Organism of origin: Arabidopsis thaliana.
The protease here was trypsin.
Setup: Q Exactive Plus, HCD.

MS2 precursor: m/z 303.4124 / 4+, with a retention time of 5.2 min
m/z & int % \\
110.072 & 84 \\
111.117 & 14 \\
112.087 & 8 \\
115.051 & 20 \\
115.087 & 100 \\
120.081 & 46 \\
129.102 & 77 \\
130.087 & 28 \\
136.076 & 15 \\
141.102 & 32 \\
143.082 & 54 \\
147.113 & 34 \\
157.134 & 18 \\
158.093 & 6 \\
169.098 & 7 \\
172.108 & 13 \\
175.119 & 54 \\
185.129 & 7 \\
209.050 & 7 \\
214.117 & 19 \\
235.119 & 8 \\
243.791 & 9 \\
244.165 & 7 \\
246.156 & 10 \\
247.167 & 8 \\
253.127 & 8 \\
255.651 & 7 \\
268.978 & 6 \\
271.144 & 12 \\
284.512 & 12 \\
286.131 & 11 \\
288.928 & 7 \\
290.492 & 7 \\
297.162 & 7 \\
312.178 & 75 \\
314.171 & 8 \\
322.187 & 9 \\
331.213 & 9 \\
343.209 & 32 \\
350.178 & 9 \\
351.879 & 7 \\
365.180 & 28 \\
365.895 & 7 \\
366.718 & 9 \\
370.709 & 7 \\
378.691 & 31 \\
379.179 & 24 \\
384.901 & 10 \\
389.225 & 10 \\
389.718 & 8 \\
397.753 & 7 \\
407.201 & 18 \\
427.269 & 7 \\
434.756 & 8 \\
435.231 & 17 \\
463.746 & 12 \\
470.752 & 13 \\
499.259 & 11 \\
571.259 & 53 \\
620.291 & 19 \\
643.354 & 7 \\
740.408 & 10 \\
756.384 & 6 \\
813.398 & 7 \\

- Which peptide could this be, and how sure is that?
  AAAALK(+114.04)GSDHR
Probability correct: 99%
Also possible: n/a

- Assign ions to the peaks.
    175.119 y(1) +R
  312.178 y(2) +H
  571.259 y(5) +GSD
  286.131 y(5)++
  813.398 y(6) +K(+114.04)
  407.201 y(6)++
  463.746 y(7)++ +L
  499.259 y(8)++ +A
  143.082 b(2) +AA
  214.117 b(3) +A
  158.093 y(1)-NH3
  115.087 a(2)
  157.134 internal-AL-CO
  185.129 internal-AL
  427.269 internal-ALK(+114.04)
  110.072 imm(H)
  112.087 imm(R-NH3)

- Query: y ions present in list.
  y1, y2, y5, y6, y7 and y8.